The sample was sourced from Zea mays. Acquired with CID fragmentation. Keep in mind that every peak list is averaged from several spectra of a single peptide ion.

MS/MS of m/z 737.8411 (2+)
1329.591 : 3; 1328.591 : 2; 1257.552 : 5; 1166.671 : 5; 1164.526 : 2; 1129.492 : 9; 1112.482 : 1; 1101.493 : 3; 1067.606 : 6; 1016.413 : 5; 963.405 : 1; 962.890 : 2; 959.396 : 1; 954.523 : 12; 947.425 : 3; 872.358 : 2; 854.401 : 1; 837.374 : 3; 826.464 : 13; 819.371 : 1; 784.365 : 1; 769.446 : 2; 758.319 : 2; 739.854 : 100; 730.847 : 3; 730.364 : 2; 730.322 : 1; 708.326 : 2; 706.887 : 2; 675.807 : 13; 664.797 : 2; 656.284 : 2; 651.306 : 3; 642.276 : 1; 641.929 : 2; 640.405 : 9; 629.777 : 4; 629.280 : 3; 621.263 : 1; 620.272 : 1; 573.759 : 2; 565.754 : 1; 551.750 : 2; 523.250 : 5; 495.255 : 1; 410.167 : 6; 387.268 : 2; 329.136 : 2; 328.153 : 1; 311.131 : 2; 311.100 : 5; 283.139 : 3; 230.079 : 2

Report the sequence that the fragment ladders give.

Precursor m/z 737.8411 at 2+ works out to 1473.668 Da neutral mass.

Start at 1.007 (a proton) and follow the b series from the N-terminus:
b2 311.131: +310.124 = a gap (could be F + Y, in either order)
b4 621.263: +310.132 = a gap (could be F + Y, in either order)
b5 758.319: +137.056 = H
b6 872.358: +114.039 = N
b7 959.396: +87.038 = S
b8 1016.413: +57.017 = G
b9 1129.492: +113.079 = L/I
b10 1257.552: +128.060 = Q
b11 1328.591: +71.039 = A
Delta mass, final b ion to full peptide (MH+ minus water): 128.07 = Q

Combined: [gap 310.124][gap 310.132]HNSGLQAQ. These steps give only the mass of each gap. Read L as L or I.

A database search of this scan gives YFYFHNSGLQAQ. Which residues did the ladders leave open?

310.124 Da is YF, whose residues add up to 310.132.
310.132 Da is YF, whose residues add up to 310.132.
Peptide mass: 1473.668 Da (calculated).

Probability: 99%
Identified fragments: b9 (1129.492) | b8 (1016.413) | b10 (1257.552) | b10 2+ isotope (629.777) | a2 (283.139) | a9 (1101.493) | y8-NH3 (837.374) | b11 isotope (1329.591) | b10 2+ (629.280) | b11 2+ (664.797) | y10 (1164.526) | b11 (1328.591) | b5 (758.319) | b2 (311.131) | b6 (872.358) | y10-H2O 2+ (573.759) | b7 (959.396) | y3-H2O (328.153) | a5 (730.322) | b10-H2O 2+ (620.272) | y8 (854.401) | b4 (621.263)